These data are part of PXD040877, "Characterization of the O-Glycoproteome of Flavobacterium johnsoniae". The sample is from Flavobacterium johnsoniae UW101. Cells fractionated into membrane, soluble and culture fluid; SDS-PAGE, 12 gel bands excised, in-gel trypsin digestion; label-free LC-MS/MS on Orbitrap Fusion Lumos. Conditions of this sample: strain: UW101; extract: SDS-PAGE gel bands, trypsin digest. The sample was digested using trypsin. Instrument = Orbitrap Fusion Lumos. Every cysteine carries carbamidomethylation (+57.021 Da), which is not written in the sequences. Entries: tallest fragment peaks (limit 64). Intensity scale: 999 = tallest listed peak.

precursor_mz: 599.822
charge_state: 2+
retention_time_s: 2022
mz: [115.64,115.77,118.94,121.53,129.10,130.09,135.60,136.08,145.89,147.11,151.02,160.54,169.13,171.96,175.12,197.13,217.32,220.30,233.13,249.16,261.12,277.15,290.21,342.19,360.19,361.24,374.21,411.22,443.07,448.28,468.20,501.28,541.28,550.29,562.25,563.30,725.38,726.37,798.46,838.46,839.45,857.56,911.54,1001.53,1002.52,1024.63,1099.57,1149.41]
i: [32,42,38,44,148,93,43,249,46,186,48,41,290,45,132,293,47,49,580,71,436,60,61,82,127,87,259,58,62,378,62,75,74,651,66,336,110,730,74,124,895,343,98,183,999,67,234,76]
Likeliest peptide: VPYLYN(deam)STLK
Reliability: confident
Other candidates: nothing close
Elemental formula: C57H87N11O17
Explained intensity: 77%
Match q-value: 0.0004
Source protein: Chitinase ChiA (chiA, A5FB63)
Protein positions: 403-412
Measured neutral mass: 1197.629 Da
Order not shown by the fragments: T8-L9
Labelled peaks:
y1-H2O: 129.10
y1-NH3: 130.09
Imm-Y: 136.08
y1: 147.11
a2: 169.13
b2: 197.13
internal PY-CO: 233.13
internal YL-CO: 249.16
internal PY: 261.12
internal YL: 277.15
b3: 360.19
y3: 361.24
internal PYL: 374.21
y4: 448.28
y9-H2O^2+: 541.28
y9^2+: 550.29
y5: 563.30
y6: 726.37
y7: 839.45
y8: 1002.52
y9: 1099.57